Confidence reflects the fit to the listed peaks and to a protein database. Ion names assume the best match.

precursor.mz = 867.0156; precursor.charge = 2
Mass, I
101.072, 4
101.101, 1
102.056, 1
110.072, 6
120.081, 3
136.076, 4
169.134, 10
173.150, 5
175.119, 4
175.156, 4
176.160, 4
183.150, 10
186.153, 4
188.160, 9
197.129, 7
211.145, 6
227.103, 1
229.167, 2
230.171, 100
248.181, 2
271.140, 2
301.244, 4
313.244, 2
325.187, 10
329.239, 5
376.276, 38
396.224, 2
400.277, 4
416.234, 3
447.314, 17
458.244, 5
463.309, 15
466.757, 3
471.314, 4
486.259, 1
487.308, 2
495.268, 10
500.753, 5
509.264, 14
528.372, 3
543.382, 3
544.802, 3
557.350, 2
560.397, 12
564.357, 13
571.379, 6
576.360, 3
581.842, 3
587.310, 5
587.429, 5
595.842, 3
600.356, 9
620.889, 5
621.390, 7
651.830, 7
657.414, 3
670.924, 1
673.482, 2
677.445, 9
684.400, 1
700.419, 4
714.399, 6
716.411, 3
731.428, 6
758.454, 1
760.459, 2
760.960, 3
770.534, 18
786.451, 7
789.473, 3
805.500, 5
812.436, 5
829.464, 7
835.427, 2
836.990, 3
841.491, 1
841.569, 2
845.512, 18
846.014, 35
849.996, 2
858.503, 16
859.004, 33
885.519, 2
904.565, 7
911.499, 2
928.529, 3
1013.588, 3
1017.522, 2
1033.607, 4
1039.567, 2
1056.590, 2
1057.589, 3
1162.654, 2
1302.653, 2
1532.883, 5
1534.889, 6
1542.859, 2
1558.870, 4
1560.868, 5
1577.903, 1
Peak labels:
m/z 101.072: imm. Q
m/z 102.056: imm. E
m/z 230.171: intact tag
m/z 376.276: y1
m/z 463.309: y2
m/z 564.357: y3
m/z 677.445: y4
m/z 700.419: b3
m/z 805.500: y5
m/z 812.436: b4-NH3
m/z 829.464: b4
m/z 858.503: precursor-NH3++
m/z 904.565: y6
m/z 911.499: b5-NH3
m/z 928.529: b5
m/z 1033.607: y7
m/z 1039.567: b6-NH3
m/z 1056.590: b6
m/z 1162.654: y8
ID: (tmt)-IK(succ)EEVQLTSK(tmt)
Reliability: 90%
PTMs: a TMT 6/10/11-plex tag on the N-terminus, succinylation on K2 and a TMT 6/10/11-plex tag on K10 | Explained intensity: 35% | Backbone bonds with an ion: 8 of 9 | Species: Mus musculus | Precursor neutral mass: 1732.017 Da

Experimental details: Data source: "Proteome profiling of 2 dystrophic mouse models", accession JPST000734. The specimen is from Mus musculus. Recorded for this sample: strain: C57BL/6 background; material: tibialis anterior muscle; health: mixed: healthy and Duchenne muscular dystrophy models; time: 16 weeks of age; multiplexed genotypes: wild type, mdx, mdx52 (3 mice each); fraction: IEF fraction 50. Peptides were generated by digestion with trypsin. Fragmentation was carried out by HCD, with Q Exactive as the instrument.